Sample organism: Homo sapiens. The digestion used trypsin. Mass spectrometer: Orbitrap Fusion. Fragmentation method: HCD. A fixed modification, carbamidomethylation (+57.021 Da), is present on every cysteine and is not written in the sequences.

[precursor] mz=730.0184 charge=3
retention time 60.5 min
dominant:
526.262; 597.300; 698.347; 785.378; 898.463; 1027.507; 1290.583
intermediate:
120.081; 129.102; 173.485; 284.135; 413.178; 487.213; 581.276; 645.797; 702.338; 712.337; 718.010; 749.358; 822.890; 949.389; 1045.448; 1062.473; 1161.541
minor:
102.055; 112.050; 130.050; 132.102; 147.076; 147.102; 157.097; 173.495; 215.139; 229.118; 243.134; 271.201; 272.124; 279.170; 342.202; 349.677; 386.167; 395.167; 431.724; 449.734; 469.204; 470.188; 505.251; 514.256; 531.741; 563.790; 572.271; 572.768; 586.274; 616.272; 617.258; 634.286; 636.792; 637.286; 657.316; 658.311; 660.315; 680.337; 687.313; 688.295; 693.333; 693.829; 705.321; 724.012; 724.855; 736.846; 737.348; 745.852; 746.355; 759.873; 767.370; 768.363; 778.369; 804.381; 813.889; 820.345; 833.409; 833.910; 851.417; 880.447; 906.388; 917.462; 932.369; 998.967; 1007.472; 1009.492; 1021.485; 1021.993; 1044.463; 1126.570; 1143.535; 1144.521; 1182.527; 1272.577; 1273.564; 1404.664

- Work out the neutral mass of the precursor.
  Evaluating 3 × (m/z − 1.00728) gives 2187.033 Da.

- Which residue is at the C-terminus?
  Glutamine, symbol Q.

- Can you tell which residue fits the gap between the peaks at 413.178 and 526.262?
  Between the peaks lies a gap of 113.084, matching leucine or isoleucine (L/I), for which the residue mass is 113.084.

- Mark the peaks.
  147.076: y_1 +Q, 284.135: y_2 +H, 413.178: y_3 +E, 526.262: y_4 +L, 597.300: y_5 +A, 698.347: y_6 +T, 349.677: y_6^2, 785.378: y_7 +S, 898.463: y_8 +L, 449.734: y_8^2, 1027.507: y_9 +E, 514.256: y_9^2, 1126.570: y_10 +V, 563.790: y_10^2, 851.417: y_15^2, 157.097: b_2 +GV, 272.124: b_3 +D, 386.167: b_4 +N, 487.213: b_5 +T, 634.286: b_6 +F, 705.321: b_7 +A, 820.345: b_8 +D, 949.389: b_9 +E, 1062.473: b_10 +L, 1161.541: b_11 +V, 1290.583: b_12 +E, 1021.485: b_19^2, 130.050: y_1-NH3, 395.167: y_3-H2O, 680.337: y_6-H2O, 767.370: y_7-H2O, 880.447: y_8-H2O, 1009.492: y_9-H2O, 505.251: y_9-H2O^2, 1007.472: y_18-H2O^2, 469.204: b_5-H2O, 470.188: b_5-NH3, 616.272: b_6-H2O, 617.258: b_6-NH3, 687.313: b_7-H2O, 688.295: b_7-NH3, 932.369: b_9-NH3, 1044.463: b_10-H2O, 1045.448: b_10-NH3, 1143.535: b_11-H2O, 1144.521: b_11-NH3, 1272.577: b_12-H2O, 1273.564: b_12-NH3, 129.102: a_2, 724.012: p-H2O^3, 215.139: int(EL-CO), 229.118: int(VE), 243.134: int(EL), 342.202: int(ELV), 102.055: imm(E), 120.081: imm(F), 1021.993: b_19^2 iso1

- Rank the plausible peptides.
  1. GVDNTFADELVELSTALEHQ	almost certain